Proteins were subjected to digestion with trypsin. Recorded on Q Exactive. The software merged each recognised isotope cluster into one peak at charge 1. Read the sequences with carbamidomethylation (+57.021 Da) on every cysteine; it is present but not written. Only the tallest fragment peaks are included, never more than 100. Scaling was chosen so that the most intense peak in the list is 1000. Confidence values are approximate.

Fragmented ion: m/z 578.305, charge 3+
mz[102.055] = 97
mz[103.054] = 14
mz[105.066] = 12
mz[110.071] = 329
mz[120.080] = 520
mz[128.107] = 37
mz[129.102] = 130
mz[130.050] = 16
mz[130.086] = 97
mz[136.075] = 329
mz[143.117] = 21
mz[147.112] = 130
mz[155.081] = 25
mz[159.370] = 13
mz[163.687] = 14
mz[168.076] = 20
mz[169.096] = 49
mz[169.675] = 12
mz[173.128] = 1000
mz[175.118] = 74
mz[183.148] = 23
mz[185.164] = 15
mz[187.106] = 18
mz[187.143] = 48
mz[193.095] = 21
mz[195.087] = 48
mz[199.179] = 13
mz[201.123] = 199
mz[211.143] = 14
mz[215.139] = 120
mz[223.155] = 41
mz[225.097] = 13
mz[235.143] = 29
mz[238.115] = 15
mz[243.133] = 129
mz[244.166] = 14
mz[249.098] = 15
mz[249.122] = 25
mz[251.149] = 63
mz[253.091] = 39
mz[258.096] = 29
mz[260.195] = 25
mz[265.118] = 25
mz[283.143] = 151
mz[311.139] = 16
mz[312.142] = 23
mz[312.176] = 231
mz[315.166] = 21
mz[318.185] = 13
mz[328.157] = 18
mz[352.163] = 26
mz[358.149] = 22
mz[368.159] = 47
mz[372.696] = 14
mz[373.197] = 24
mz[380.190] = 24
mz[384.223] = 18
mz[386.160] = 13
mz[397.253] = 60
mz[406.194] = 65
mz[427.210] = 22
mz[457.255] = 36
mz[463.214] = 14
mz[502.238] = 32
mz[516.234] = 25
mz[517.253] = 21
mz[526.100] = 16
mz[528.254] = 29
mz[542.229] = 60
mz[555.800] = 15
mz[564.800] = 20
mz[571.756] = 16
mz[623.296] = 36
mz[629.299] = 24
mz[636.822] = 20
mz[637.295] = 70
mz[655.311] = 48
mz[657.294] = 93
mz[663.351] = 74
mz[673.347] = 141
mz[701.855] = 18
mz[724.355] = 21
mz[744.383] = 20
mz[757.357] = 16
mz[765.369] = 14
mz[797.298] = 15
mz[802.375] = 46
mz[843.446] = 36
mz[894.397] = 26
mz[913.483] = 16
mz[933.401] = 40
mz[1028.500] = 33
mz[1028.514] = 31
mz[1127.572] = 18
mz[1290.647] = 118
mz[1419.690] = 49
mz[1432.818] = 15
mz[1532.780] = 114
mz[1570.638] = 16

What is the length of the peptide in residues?
Its length is 14 residues.

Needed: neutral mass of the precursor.
1731.893 Da [(m/z − 1.00728) × 3].

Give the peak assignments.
[(147.112, "y1+ +K"), (260.195, "y2+ +I"), (397.253, "y3+ +H"), (663.351, "y5+ +HE"), (913.483, "y7+ +HL"), (457.255, "y7++"), (1028.514, "y8+ +D"), (1127.572, "y9+ +V"), (1290.647, "y10+ +Y"), (1419.690, "y11+ +E"), (1532.780, "y12+ +L"), (201.123, "b2+ +SI"), (129.102, "y1-H2O+"), (130.086, "y1-NH3+"), (636.822, "y10-H2O++"), (173.128, "a2+"), (215.139, "internal LE-CO"), (223.155, "internal HL-CO"), (225.097, "internal DH-CO"), (243.133, "internal LE"), (251.149, "internal HL"), (253.091, "internal DH"), (380.190, "internal LHE"), (406.194, "internal LEY"), (102.055, "Imm-E"), (110.071, "Imm-H"), (136.075, "Imm-Y")]

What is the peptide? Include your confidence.
SILEYVDHLHEHIK [confident]